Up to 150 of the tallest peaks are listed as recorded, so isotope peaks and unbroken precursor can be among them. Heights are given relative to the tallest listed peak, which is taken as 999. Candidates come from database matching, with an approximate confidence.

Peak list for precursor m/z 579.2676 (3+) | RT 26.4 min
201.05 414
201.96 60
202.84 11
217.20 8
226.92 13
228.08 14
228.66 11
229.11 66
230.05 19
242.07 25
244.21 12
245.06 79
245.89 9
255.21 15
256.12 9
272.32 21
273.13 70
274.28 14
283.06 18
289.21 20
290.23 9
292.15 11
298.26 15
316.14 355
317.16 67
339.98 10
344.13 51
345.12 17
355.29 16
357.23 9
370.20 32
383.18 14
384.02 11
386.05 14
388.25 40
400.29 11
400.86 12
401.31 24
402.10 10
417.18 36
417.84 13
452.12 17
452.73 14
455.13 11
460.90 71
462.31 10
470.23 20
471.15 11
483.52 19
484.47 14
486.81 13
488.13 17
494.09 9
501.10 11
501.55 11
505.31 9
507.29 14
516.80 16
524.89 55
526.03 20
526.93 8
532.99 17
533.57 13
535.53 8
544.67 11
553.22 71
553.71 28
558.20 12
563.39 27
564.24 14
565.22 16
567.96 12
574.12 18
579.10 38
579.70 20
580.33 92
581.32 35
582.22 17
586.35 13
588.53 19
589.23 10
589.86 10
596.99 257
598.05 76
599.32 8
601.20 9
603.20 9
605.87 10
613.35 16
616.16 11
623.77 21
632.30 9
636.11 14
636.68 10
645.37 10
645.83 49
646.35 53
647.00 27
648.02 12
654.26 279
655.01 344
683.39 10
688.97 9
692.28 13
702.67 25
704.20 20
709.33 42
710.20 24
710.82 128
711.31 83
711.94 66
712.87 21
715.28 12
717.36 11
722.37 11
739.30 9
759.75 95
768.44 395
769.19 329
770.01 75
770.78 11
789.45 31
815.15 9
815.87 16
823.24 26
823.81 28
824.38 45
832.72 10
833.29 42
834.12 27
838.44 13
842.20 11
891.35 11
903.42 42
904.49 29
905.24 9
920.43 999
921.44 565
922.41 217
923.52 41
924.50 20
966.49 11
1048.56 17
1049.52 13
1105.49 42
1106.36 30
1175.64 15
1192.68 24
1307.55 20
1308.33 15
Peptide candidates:
- AEDLDSGKPNEYQNR (99%)
Mods: none
Molecular formula: C71H110N22O29
Matched intensity: 52%
Cleavages seen: 10 of 14
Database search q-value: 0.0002
Ion assignments: 417.18: y3 | 709.33: y5 | 823.24: y6 | 920.43: y7 | 460.90: y7(2+) | 524.89: y8(2+) | 1105.49: y9 | 553.22: y9(2+) | 1192.68: y10 | 596.99: y10(2+) | 654.26: y11(2+) | 710.82: y12(2+) | 768.44: y13(2+) | 201.05: b2 | 316.14: b3 | 759.75: y13-H2O(2+) or y13-NH3(2+) | 710.20: y5 iso1 | 921.44: y7 iso1 | 1106.36: y9 iso1

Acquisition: The sample was taken from Arabidopsis thaliana. Sample conditions: genotype: DCS6 overexpression (YFP tag); treatment: immunoprecipitation bait DCS6 (YFP tag). Digestion was done with trypsin. The peptide ions were fragmented by HCD; the mass spectrometer was Orbitrap Fusion. Expect fragment mass errors of up to 0.5 m/z.